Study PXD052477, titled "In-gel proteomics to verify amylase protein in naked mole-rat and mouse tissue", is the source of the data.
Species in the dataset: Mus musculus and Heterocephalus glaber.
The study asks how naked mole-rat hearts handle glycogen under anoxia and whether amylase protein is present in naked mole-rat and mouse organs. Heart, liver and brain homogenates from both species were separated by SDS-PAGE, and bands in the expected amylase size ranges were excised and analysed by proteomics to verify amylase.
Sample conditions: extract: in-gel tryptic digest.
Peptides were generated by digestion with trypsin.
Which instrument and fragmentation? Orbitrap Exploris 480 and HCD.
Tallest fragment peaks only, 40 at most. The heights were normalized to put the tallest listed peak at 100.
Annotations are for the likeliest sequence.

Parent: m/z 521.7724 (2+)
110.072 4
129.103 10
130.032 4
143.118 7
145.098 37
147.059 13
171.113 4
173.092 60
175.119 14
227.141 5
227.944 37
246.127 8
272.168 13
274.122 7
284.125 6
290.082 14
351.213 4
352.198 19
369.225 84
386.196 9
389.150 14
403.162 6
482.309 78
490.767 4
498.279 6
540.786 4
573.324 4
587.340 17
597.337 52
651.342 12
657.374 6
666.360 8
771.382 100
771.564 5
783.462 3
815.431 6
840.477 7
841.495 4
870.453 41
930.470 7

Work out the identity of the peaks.
175.119	y(1) +R
369.225	y(3) +PP
482.309	y(4) +I
597.337	y(5) +D
870.453	y(7) +IC(+57.02)
173.092	b(2) +TA
351.213	y(3)-H2O
352.198	y(3)-NH3
145.098	a(2)
246.127	int(IC(+57.02)-CO)
274.122	int(IC(+57.02))
389.150	int(IC(+57.02)D)

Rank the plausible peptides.
  TAIC(+57.02)DIPPR	99%

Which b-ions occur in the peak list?
b2.

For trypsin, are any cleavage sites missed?
Missed cleavages: none.